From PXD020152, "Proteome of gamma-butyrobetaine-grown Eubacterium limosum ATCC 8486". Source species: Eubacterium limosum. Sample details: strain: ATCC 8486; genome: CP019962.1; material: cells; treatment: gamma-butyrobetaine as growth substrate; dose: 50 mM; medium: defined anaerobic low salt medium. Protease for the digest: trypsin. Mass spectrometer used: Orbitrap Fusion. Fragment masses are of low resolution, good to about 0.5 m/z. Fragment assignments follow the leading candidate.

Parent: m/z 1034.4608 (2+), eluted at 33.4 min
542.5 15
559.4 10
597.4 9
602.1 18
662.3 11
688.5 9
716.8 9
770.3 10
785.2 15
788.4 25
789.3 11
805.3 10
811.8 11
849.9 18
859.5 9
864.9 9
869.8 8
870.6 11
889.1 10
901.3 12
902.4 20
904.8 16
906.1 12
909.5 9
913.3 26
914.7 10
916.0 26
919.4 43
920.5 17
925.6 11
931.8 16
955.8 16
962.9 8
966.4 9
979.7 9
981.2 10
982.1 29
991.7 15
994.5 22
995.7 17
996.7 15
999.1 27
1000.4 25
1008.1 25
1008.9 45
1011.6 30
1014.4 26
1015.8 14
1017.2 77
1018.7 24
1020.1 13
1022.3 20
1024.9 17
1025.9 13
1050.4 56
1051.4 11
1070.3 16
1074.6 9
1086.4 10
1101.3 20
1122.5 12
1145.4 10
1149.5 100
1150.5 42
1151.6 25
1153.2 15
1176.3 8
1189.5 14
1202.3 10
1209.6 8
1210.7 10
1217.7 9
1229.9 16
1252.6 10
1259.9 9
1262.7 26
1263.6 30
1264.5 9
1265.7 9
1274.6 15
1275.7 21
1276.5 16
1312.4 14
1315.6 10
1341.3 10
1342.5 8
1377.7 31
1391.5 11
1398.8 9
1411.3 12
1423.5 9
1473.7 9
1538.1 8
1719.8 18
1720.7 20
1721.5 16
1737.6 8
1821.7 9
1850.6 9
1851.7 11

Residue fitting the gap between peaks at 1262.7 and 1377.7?
The peaks are 115.0 apart, matching aspartate (D) with residue mass 115.0.

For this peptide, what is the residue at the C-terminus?
Lysine, i.e. K.

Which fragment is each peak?
y7 at 788.4 | y9 +M[Oxidation]D at 1050.4 | y10 +V at 1149.5 | y11 +I at 1262.7 | y12 +D at 1377.7 | b8 at 919.4 | b15 at 1737.6 | b8-H2O at 901.3 | b9-H2O at 1000.4 | b15-H2O at 1719.8 | y7 isotope at 789.3 | b8 isotope at 920.5 | y9 isotope at 1051.4 | y10 isotope at 1150.5

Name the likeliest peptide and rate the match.
ELSDDMDIVM[Oxidation]DDDNILAK (prob. 0.99)